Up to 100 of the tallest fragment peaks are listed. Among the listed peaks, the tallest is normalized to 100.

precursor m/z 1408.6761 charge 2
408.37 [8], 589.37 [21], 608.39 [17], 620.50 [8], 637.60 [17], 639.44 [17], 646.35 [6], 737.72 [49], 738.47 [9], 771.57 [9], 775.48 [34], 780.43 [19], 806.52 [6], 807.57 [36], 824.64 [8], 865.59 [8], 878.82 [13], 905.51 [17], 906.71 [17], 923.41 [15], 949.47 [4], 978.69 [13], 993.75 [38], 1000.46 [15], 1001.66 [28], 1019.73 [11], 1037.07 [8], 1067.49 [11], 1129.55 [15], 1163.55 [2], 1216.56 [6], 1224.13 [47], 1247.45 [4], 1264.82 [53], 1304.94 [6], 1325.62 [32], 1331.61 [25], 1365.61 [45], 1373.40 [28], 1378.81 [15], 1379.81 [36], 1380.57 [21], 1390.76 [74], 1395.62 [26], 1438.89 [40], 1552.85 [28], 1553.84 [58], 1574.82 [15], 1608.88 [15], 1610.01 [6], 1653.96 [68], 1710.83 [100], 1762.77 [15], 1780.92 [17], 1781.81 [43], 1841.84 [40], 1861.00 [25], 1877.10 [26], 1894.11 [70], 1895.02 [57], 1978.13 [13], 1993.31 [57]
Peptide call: APTTPENLVLATNDDTGLSDSDNITNK
Estimated probability: 90%
Competing matches: -
Mods: none
Chemical formula: C116H190N32O49
Monoisotopic mass: 2815.3359 Da
Mass error: +0.6 ppm
Explained intensity: 46%
Backbone bonds with an ion: 11 of 26
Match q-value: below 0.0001
Stretches of unproven order: P2-L8, A11-T12, N13-D14, S19-D22, N23-K27
Fragment annotation: [(589.37, "y5"), (806.52, "b8-H2O"), (807.57, "b8-NH3"), (824.64, "b8"), (905.51, "b9-H2O"), (906.71, "y8 or b9-NH3"), (923.41, "b9"), (993.75, "y9"), (1019.73, "b10-NH3"), (1163.55, "y11"), (1264.82, "y12"), (1304.94, "b13-H2O"), (1373.40, "y26++"), (1379.81, "y13"), (1552.85, "b15"), (1608.88, "y15"), (1610.01, "y15 M+1"), (1653.96, "b16"), (1710.83, "b17"), (1780.92, "y17"), (1877.10, "y18-NH3"), (1894.11, "y18"), (1895.02, "y18 M+1"), (1993.31, "y19")]

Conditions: Organisms in this study: Bathymodiolus thermophilus and Bathymodiolus azoricus. Sample conditions: material: gill tissue. The peptides result from digestion with trypsin. Fragment tolerance: 0.5 m/z.